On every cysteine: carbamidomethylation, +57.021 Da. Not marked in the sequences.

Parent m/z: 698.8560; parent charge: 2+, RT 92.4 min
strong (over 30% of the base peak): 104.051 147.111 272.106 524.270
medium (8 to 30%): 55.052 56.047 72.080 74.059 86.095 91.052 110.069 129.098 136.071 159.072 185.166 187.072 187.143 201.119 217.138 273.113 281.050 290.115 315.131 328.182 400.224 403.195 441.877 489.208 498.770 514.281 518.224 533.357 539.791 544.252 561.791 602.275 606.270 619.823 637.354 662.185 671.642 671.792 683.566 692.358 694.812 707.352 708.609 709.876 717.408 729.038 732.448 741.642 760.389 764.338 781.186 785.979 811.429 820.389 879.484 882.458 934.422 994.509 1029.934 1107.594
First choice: ASMLDEIIDYVK [almost certain, 99%]
Mods: none | Elemental formula: C62H101N13O21S | Calculated mass: 1395.6956 Da | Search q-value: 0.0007
Fragment matches: M immonium at 104.05, y4 at 524.27, y1 at 147.11, b3-H2O at 272.11, y8 at 994.51, L/I immonium at 86.10, b4 at 403.20, y9 at 1107.59, y5 at 637.35, V immonium at 72.08, b3 at 290.12, y7 at 879.48, b5 at 518.22, y10++ at 619.82

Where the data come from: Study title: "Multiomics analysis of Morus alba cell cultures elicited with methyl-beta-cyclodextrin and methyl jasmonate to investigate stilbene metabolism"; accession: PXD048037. The biological material was derived from Morus alba. Recorded for this sample: material: suspension culture cells; extract: total protein, phenol extraction, tryptic digest. The digesting enzyme was trypsin. Spectra from 6550 iFunnel Q-TOF LC/MS, fragmentation method CID.